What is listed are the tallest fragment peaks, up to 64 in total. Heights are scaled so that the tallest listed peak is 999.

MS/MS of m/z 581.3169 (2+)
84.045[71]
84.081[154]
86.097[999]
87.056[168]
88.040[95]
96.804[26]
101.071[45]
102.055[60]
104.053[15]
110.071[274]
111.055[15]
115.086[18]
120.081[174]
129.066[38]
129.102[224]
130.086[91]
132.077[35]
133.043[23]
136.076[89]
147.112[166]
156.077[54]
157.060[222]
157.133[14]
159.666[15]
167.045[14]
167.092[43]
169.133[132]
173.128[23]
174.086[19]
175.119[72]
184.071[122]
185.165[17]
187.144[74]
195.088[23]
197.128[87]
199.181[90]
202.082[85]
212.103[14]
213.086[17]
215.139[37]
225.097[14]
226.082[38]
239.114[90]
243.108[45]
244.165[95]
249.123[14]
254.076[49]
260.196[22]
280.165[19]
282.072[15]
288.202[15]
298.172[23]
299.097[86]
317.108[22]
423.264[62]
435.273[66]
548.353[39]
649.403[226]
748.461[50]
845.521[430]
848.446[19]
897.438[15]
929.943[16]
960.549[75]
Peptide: [Carbamidomethyl]-GSDPVTIFLR (70%)
Precursor neutral mass: 1160.619 Da
Fragment ions: 175.12 is y1; 288.20 is y2; 435.27 is y3; 548.35 is y4; 649.40 is y5; 845.52 is y7; 423.26 is y7++; 960.55 is y8; 202.08 is b2; 317.11 is b3; 184.07 is b2-H2O; 299.10 is b3-H2O; 87.06 is a1; 174.09 is a2; 169.13 is int PV-CO; 187.14 is int TI-CO; 197.13 is int PV; 213.09 is int DP; 215.14 is int TI; 86.10 is immonium L/I; 88.04 is immonium D; 120.08 is immonium F

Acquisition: The sample derives from Homo sapiens. Experimental condition: material: cerebrospinal fluid. The enzyme used for digestion was trypsin. Mass spectrometer: Q Exactive. The peak lists were processed by MaxQuant, which moves fragments of known charge to their 1+ m/z.